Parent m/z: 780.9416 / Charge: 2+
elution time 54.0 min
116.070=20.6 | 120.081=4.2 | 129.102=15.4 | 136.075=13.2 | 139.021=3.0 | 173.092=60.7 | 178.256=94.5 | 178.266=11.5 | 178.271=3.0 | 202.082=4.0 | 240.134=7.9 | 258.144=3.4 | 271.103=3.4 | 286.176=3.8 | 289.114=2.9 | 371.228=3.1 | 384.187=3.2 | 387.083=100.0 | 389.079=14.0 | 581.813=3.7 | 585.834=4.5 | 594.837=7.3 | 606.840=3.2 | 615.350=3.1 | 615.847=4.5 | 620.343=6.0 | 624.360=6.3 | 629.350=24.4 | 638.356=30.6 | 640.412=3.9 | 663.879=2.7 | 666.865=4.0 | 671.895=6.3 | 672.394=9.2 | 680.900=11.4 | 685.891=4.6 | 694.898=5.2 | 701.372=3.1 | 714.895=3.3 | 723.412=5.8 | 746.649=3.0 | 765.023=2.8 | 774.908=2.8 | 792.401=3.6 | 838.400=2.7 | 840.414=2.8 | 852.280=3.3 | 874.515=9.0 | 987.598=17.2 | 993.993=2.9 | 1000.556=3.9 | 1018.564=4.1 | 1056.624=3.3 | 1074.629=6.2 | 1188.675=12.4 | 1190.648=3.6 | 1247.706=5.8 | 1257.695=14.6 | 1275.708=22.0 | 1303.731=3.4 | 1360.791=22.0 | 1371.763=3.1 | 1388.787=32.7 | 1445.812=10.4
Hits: {"EKILRYALSNSIGP": "99%"}
Elemental formula: C70H117N19O21
Error: +1.0 ppm
Intensity explained: 52%
Backbone bonds with an ion: 10 of 13
Protein: Nidogen-1 (NID1, P14543)
Location: 646-659
Neutral mass: 1559.869 Da
Ions assigned:
  116.07 y_1
  173.09 y_2
  286.18 y_3
  1190.65 y_11
  1303.73 y_12
  258.14 b_2
  371.23 b_3
  640.41 b_5
  874.52 b_7
  987.60 b_8
  1074.63 b_9
  1188.68 b_10
  594.84 b_10^2+
  1275.71 b_11
  638.36 b_11^2+
  1388.79 b_12
  694.90 b_12^2+
  1445.81 b_13
  723.41 b_13^2+
  240.13 b_2-18
  1056.62 b_9-18
  585.83 b_10-18^2+
  1257.70 b_11-18
  629.35 b_11-18^2+
  1371.76 b_12-17
  685.89 b_12-18^2+
  714.90 b_13-17^2+
  1247.71 a_11
  1360.79 a_12
  202.08 SN internal
  271.10 SNS-18 internal
  289.11 SNS internal
  136.08 Imm-Y

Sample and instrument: Species of origin: Homo sapiens. Recorded for this sample: material: brain tumor tissue; clinical group: medulloblastoma; extract: HLA class II immunoprecipitation (Tü39 and L243). Undigested sample; no protease applied. Spectra were acquired by HCD fragmentation; the instrument was Orbitrap Fusion Lumos.